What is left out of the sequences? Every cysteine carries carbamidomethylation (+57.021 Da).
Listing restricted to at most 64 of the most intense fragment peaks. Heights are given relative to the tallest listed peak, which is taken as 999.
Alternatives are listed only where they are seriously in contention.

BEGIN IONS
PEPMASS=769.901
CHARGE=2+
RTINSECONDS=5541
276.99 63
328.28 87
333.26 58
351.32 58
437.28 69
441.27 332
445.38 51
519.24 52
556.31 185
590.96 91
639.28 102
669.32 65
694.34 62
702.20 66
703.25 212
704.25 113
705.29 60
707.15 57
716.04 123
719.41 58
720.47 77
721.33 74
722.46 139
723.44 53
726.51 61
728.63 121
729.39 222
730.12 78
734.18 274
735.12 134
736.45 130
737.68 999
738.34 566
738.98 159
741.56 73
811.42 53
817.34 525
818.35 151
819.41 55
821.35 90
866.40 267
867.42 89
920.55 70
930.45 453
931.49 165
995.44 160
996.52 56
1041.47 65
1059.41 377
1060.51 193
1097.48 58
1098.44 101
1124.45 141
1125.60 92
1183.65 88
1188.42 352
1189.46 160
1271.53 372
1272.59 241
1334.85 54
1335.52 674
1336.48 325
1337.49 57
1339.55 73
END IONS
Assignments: {"y2 +FR(+6.02)": 328.28, "y3 +L": 441.27, "y4 +D": 556.31, "y5 +M(+15.99)": 703.25, "y6 +N": 817.34, "y7 +L": 930.45, "y8 +E": 1059.41, "y9 +E": 1188.42, "y10 +F": 1335.52, "b3 +AK(+4.03)F": 351.32, "b6 +EEL": 722.46, "b9 +NM(+15.99)D": 1098.44, "y8-18": 1041.47, "b3-18": 333.26, "a6": 694.34, "y5 M+1": 704.25, "b6 M+1": 723.44, "y7 M+1": 931.49, "y8 M+1": 1060.51, "y9 M+1": 1189.46, "y10 M+1": 1336.48}
Leading candidate: AK(+4.03)FEELNM(+15.99)DLFR(+6.02)
Match confidence: 0.99
Modified residues: a SILAC label on K2, oxidation on M8 and a heavy SILAC label on R12
Elemental formula: C62[13C]6H101[2H]4N17O21S
Monoisotopic mass: 1537.7844 Da
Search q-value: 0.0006
Species: Homo sapiens
Neutral mass: 1537.787 Da
Order taken from the database: A1-K2, F11-R12

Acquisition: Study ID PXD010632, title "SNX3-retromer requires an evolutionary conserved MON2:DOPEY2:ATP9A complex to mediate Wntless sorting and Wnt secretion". The biological source of the sample is Homo sapiens. The sample: strain: RPE-1; material: cell lysate; extract: GFP nanotrap immunoprecipitation; silac channels: GFP (light), GFP-SNX3 (medium), GFP-SNX12 (heavy). The peptides come from proteins digested with trypsin. How were the spectra acquired? On LTQ Orbitrap Velos, using CID. Low-resolution MS/MS; allow 0.5 m/z on fragment masses.